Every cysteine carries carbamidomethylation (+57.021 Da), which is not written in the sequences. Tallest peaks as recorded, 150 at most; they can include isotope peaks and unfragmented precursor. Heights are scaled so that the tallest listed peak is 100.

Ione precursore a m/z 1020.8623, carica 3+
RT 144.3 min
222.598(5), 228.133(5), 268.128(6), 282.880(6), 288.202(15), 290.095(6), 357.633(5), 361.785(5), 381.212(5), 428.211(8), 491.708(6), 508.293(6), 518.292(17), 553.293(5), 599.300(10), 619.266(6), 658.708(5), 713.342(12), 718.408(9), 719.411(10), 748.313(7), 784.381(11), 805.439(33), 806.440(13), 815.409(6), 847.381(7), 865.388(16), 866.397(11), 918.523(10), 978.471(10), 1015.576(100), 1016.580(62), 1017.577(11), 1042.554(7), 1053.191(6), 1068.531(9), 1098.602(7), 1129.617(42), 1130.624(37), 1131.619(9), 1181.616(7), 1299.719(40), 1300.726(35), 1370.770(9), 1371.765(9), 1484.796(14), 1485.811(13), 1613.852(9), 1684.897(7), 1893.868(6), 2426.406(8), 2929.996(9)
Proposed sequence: AYSDSLEVIPSTLAENAGLNPISTVTELR
Assignment confidence: very high
Molecular formula: C133H218N34O48
Calculated mass: 3059.5663 Da
Precursor error: -0.4 ppm
Explained intensity: 81%
Cleavages seen: 14 of 28
From protein: T-complex protein 1 subunit delta (CCT4, A0A671TEU4)
Location: 455-483
Measured neutral mass: 3059.565 Da
Fragment ions: int LN 228.13; y_2 288.20; int SDS 290.10; int LAEN 428.21; y_9++ 508.29; y_4 518.29; int PSTLAE 599.30; b_6-H2O 619.27; y_6 718.41; b_7-H2O 748.31; y_7 805.44; y_7 13C 806.44; b_8-H2O 847.38; b_8 865.39; b_8 13C 866.40; y_8 918.52; b_9 978.47; y_9 1015.58; y_9 13C 1016.58; y_9 13C2 1017.58; y_21++ 1098.60; y_10 1129.62; y_10 13C 1130.62; y_10 13C2 1131.62; y_12 1299.72; y_12 13C 1300.73; y_13 1370.77; y_13 13C 1371.77; y_14 1484.80; y_14 13C 1485.81; y_15 1613.85; y_16 1684.90

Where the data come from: The material is from Sparus aurata. Conditions of this sample: material: skin mucus; treatment: hypoxia. Cleavage enzyme: trypsin. Run on Q Exactive.